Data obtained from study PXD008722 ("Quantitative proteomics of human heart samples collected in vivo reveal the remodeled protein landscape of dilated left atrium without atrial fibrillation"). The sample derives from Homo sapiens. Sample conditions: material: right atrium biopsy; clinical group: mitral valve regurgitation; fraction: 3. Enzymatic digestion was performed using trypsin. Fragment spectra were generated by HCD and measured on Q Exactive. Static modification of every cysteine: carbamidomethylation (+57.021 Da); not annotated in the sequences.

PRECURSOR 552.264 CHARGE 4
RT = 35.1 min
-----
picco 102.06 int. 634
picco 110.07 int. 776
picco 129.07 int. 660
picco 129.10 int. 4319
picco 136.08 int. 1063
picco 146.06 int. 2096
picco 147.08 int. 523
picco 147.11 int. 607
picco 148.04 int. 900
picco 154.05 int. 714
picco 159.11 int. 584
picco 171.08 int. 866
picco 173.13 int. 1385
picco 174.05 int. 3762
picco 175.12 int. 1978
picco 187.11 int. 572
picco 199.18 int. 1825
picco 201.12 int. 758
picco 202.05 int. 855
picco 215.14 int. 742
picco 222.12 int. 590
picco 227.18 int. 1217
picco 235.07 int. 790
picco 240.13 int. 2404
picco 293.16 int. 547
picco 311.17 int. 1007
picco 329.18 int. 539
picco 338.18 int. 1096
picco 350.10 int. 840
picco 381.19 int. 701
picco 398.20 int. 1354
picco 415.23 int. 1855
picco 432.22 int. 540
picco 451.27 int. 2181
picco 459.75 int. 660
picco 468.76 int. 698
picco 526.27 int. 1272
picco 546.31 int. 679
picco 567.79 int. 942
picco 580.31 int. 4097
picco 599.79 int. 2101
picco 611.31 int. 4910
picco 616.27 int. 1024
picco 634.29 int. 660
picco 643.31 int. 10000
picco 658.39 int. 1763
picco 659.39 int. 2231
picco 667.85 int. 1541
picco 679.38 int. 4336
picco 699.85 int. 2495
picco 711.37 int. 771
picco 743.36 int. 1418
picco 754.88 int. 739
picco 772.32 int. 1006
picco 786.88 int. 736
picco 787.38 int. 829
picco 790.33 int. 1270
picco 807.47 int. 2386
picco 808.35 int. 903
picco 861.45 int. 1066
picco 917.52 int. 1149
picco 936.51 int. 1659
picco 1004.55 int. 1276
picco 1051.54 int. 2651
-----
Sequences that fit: {"EKASW(diox)SSLSM(ox)DEKVELYR": "high, 90%"}
Mods: dioxidation on W5 and oxidation on M10; Calculated monoisotopic mass: 2205.0260 Da; Explained intensity: 64%; Backbone bonds with an ion: 14 of 17; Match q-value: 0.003; Protein's organism: Homo sapiens; Measured neutral mass: 2205.027 Da; Order taken from the database: E1-A3, S4-W5
Peak annotations:
ion	m/z
y10^2+	643.31
y10-CH4SO^2+	611.31
y5	679.38
y4	580.31
y8	1051.54
y11^2+	699.85
b2-H2O	240.13
y6	807.47
y3	451.27
y9^2+	599.79
y1	175.12
y7	936.51
y11-CH4SO^2+	667.85
y12^2+	743.36
internal SL-CO	173.13
b4-H2O	398.20
y8^2+	526.27
b7-H2O	790.33
y2	338.18
Imm-Y	136.08
b5-H2O	616.27
b3-H2O	311.17
y9-CH4SO^2+	567.79
b7	808.35
internal SM(ox)D	350.10
y13^2+ M+1	787.38
internal SM(ox)	235.07
y12-CH4SO^2+	711.37
internal SL	201.12
y13-CH4SO^2+	754.88
y13^2+	786.88
y7^2+	468.76
y7-H2O^2+	459.75
a1	102.06
b3	329.18